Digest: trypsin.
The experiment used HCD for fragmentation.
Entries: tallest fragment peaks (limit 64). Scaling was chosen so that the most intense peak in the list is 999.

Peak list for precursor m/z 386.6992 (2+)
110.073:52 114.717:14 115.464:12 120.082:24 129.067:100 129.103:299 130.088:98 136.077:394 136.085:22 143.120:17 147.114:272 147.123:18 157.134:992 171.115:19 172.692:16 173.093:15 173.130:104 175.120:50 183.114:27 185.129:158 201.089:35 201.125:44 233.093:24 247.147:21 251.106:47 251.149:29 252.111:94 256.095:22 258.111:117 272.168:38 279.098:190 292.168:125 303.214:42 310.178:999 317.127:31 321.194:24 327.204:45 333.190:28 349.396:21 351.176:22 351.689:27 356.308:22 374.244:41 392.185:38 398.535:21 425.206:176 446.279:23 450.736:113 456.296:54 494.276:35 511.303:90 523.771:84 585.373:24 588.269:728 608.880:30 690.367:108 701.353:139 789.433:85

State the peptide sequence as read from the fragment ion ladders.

Precursor: m/z 386.6992; charge: 2+; neutral mass: 771.384 Da.

y-ion ladder, read starting at the C-terminus, from H2O plus a proton (19.018):
y1 147.114: +128.096 = K
y2 310.178: +163.064 = Y
y3 425.206: +115.028 = D
y4 588.269: +163.063 = Y
y5 701.353: +113.084 = L/I
MH+ minus the last y ion: 71.04 = A

Peptide: ALYDYK | calculated mass: 771.380 Da. Note that the steps do not separate L from I.

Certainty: 99%
Peak annotations:
- 129.103: y1-H2O
- 130.088: y1-NH3
- 136.077: imm(Y)
- 147.114: y1
- 157.134: a2
- 185.129: b2
- 251.106: internal-YD-CO
- 279.098: internal-YD
- 292.168: y2-H2O
- 310.178: y2
- 392.185: internal-LYD
- 425.206: y3
- 588.269: y4
- 701.353: y5